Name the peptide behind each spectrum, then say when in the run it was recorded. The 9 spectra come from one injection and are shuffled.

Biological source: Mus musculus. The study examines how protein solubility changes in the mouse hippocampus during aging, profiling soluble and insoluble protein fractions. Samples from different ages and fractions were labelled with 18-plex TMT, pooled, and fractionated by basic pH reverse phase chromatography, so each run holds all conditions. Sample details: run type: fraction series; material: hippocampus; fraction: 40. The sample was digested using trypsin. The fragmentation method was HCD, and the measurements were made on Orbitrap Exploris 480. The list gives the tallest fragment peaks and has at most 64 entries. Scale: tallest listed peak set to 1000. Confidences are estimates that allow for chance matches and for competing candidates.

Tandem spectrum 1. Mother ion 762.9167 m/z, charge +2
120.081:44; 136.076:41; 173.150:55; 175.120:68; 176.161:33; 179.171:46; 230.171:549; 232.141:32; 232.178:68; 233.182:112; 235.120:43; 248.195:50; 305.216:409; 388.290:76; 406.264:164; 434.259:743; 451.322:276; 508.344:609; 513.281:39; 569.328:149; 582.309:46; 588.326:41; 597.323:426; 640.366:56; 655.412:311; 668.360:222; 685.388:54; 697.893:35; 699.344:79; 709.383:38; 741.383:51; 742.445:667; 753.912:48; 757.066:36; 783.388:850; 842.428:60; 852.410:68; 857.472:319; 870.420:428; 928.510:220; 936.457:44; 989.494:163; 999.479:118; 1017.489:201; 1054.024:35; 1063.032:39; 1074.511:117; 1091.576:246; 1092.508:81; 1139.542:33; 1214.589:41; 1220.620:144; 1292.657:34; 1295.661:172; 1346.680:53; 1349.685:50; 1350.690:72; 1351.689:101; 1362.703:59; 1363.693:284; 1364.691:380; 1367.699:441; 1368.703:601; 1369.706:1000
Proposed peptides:
- (tmtpro)-EYADSFGK(tmtpro) - confident, 99%
Fragment ions: 451.322 y1; 508.344 y2; 655.412 y3; 742.445 y4; 857.472 y5; 928.510 y6; 1091.576 y7; 434.259 b1; 597.323 b2; 668.360 b3; 783.388 b4; 870.420 b5; 1017.489 b6; 1074.511 b7; 852.410 b5-H2O; 999.479 b6-H2O; 406.264 a1; 569.328 a2; 640.366 a3; 842.428 a5; 989.494 a6; 753.912 precursor-H2O++; 120.081 imm(F); 136.076 imm(Y); 305.216 intact tag
RT: 87.2 min

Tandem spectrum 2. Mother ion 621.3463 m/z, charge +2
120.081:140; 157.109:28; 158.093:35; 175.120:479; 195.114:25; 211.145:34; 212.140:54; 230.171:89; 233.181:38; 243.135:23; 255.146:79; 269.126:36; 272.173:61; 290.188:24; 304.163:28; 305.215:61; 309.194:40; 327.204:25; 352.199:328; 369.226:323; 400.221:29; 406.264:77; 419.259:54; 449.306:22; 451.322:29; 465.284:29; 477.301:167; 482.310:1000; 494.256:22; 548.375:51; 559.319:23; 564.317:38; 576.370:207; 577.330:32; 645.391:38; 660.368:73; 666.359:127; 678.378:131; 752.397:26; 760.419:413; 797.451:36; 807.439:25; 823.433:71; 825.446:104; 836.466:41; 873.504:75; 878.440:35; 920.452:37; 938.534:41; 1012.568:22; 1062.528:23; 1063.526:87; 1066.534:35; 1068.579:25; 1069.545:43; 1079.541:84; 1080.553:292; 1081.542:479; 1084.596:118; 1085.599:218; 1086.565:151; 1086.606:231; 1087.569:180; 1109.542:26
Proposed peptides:
- (tmtpro)-NASTFLER - confident, 99%
Fragment ions: 175.120 y1; 304.163 y2; 564.317 y4; 752.397 y6; 823.433 y7; 419.259 b1; 577.330 b3; 678.378 b4; 825.446 b5; 938.534 b6; 157.109 y1-H2O; 158.093 y1-NH3; 400.221 y3-NH3; 559.319 b3-H2O; 660.368 b4-H2O; 807.439 b5-H2O; 797.451 a5; 120.081 imm(F); 305.215 intact tag
RT: 72.4 min

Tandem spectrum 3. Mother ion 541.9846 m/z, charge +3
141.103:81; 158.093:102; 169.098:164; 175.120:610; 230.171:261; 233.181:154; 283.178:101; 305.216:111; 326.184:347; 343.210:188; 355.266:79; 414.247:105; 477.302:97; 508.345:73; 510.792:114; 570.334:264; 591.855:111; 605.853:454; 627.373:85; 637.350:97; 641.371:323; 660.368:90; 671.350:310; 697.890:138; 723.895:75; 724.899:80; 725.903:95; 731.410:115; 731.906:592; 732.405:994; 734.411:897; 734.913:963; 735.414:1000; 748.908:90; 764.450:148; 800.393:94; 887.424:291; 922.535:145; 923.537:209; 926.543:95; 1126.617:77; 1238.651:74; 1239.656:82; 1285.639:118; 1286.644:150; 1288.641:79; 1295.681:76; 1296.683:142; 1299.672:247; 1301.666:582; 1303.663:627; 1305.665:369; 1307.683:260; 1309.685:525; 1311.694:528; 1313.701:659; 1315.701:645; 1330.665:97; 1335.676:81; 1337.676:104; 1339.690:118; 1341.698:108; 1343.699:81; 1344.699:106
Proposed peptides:
- (tmtpro)-K(tmtpro)SEEGAAPAR - confident, 99%
Fragment ions: 175.120 y1; 343.210 y3; 414.247 y4; 671.350 y7; 800.393 y8; 887.424 y9; 477.302 b3++; 570.334 b5++; 605.853 b6++; 641.371 b7++; 158.093 y1-NH3; 326.184 y3-NH3; 305.216 intact tag
RT: 18.7 min

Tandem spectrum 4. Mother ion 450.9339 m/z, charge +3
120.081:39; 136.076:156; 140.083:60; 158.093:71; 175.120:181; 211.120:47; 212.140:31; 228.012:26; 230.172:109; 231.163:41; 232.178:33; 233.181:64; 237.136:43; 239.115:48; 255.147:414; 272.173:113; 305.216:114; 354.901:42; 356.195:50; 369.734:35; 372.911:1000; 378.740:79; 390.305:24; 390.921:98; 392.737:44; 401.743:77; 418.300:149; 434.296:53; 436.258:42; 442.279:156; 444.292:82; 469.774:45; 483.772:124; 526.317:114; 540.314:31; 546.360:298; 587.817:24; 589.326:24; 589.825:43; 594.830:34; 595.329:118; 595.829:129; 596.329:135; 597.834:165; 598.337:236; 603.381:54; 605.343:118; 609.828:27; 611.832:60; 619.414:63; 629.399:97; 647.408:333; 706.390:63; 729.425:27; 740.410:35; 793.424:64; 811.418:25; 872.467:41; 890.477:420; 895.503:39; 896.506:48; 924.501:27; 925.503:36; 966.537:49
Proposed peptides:
- (tmtpro)-RPSTYGIPR - confident, 99%
Fragment ions: 175.120 y1; 272.173 y2; 442.279 y4; 605.343 y5; 706.390 y6; 793.424 y7; 890.477 y8; 231.163 b1++; 966.537 b6; 483.772 b6++; 540.314 b7++; 158.093 y1-NH3; 255.147 y2-NH3; 872.467 y8-H2O; 729.425 b4-NH3; 136.076 imm(Y); 305.216 intact tag
RT: 39.7 min

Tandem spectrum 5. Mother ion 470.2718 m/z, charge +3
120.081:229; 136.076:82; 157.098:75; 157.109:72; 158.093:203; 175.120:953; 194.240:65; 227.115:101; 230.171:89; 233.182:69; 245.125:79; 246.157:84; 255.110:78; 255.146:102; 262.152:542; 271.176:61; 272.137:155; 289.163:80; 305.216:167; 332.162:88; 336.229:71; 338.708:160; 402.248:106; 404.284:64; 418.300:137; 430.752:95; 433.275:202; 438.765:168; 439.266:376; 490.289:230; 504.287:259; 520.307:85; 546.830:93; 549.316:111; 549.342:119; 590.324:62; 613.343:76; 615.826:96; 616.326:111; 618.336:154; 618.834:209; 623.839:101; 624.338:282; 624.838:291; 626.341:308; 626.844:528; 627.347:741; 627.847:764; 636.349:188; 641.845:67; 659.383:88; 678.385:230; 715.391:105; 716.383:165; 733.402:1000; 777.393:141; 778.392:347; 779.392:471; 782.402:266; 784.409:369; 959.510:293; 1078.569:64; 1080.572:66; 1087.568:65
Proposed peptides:
- (tmtpro)-QSRPSFINR - confident, 99%
Fragment ions: 175.120 y1; 289.163 y2; 402.248 y3; 549.316 y4; 636.349 y5; 733.402 y6; 433.275 b1; 520.307 b2; 338.708 b3++; 430.752 b5++; 504.287 b6++; 157.109 y1-H2O; 158.093 y1-NH3; 272.137 y2-NH3; 618.336 y5-H2O; 715.391 y6-H2O; 959.510 y8-NH3; 659.383 b3-NH3; 332.162 internal-PSF; 120.081 imm(F); 305.216 intact tag
RT: 29.4 min

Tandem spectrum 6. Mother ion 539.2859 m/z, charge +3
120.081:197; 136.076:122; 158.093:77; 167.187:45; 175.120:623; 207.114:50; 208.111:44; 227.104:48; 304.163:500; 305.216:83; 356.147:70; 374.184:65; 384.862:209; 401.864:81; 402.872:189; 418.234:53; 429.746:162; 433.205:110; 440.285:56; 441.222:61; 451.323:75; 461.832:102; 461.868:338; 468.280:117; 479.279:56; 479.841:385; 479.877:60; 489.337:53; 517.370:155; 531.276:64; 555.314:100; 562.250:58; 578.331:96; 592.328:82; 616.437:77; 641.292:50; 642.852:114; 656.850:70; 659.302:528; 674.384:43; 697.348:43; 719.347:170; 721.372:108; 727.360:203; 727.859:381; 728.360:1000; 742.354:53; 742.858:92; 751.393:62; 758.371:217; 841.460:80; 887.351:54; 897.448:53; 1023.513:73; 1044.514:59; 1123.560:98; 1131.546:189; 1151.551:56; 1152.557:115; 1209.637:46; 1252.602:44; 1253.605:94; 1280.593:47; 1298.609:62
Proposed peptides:
- (tmtpro)-YSFRVPEEER - confident, 99%
Fragment ions: 175.120 y1; 304.163 y2; 433.205 y3; 562.250 y4; 659.302 y5; 758.371 y6; 531.276 y8++; 468.280 b1; 555.314 b2; 429.746 b4++; 479.279 b5++; 592.328 b7++; 656.850 b8++; 721.372 b9++; 158.093 y1-NH3; 641.292 y5-H2O; 897.448 y7-NH3; 1044.514 y8-NH3; 1131.546 y9-NH3; 841.460 b4-NH3; 440.285 a1; 674.384 a3; 227.104 internal-PE; 356.147 internal-PEE; 120.081 imm(F); 136.076 imm(Y); 305.216 intact tag
RT: 82.7 min

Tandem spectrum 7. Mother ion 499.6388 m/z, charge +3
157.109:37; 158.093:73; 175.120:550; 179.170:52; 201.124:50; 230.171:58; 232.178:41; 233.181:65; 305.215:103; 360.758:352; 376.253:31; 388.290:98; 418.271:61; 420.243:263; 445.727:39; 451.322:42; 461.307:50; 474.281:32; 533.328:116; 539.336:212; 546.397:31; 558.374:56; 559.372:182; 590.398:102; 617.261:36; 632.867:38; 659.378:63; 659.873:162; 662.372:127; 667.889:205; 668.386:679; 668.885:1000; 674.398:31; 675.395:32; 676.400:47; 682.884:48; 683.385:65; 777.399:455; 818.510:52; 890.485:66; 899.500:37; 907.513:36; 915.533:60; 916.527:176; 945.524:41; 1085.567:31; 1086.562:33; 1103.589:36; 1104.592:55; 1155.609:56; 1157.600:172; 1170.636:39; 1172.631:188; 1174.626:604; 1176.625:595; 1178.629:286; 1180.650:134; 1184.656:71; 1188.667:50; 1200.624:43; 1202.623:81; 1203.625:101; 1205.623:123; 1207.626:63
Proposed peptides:
- (tmtpro)-DLEDIK(tmtpro)R - confident, 98%
Fragment ions: 175.120 y1; 360.758 y3++; 418.271 y4++; 539.336 y6++; 420.243 b1; 533.328 b2; 662.372 b3; 777.399 b4; 890.485 b5; 157.109 y1-H2O; 158.093 y1-NH3; 590.398 y2-NH3; 818.510 y4-NH3; 474.281 y5-NH3++; 305.215 intact tag
RT: 77.1 min

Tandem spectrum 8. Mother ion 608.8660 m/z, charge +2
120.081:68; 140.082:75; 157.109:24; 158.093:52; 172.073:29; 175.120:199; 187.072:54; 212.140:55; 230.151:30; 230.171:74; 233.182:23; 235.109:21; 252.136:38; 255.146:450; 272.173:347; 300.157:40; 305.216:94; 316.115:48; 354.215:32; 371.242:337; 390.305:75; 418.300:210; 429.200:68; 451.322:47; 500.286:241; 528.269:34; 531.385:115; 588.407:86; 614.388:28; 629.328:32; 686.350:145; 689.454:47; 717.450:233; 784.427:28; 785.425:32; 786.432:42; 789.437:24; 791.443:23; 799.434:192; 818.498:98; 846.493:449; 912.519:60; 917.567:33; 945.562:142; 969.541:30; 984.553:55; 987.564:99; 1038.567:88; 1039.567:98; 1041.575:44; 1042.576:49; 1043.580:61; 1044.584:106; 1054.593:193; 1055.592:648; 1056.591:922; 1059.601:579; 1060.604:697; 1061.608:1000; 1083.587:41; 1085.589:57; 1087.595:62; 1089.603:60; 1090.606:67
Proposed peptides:
- (tmtpro)-LLGEEVPR - confident, 99%
Fragment ions: 175.120 y1; 272.173 y2; 371.242 y3; 500.286 y4; 629.328 y5; 686.350 y6; 799.434 y7; 418.300 b1; 531.385 b2; 588.407 b3; 717.450 b4; 846.493 b5; 945.562 b6; 157.109 y1-H2O; 158.093 y1-NH3; 255.146 y2-NH3; 354.215 y3-NH3; 390.305 a1; 689.454 a4; 818.498 a5; 917.567 a6; 300.157 internal-LGE; 316.115 internal-GEE; 429.200 internal-LGEE; 305.216 intact tag
RT: 88.6 min

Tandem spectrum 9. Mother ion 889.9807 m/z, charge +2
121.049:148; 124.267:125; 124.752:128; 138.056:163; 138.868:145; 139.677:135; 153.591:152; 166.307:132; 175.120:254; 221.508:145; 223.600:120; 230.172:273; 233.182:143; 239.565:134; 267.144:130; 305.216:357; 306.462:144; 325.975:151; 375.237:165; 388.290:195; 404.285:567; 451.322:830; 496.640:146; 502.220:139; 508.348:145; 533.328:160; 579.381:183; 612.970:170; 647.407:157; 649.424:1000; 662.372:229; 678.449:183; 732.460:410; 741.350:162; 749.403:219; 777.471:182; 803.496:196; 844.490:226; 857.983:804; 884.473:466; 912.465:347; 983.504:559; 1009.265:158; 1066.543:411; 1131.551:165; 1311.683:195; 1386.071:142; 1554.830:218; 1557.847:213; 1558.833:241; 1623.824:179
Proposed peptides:
- (tmtpro)-VEESYAM(ox)PTK(tmtpro) - confident, 99%
Fragment ions: 451.322 y1; 649.424 y3; 404.285 b1; 533.328 b2; 662.372 b3; 749.403 b4; 912.465 b5; 983.504 b6; 732.460 y4-CH4SO; 803.496 y5-CH4SO; 1311.683 y9-CH4SO; 1066.543 b7-CH4SO; 884.473 a5; 857.983 precursor-CH4SO++; 305.216 intact tag
RT: 82.4 min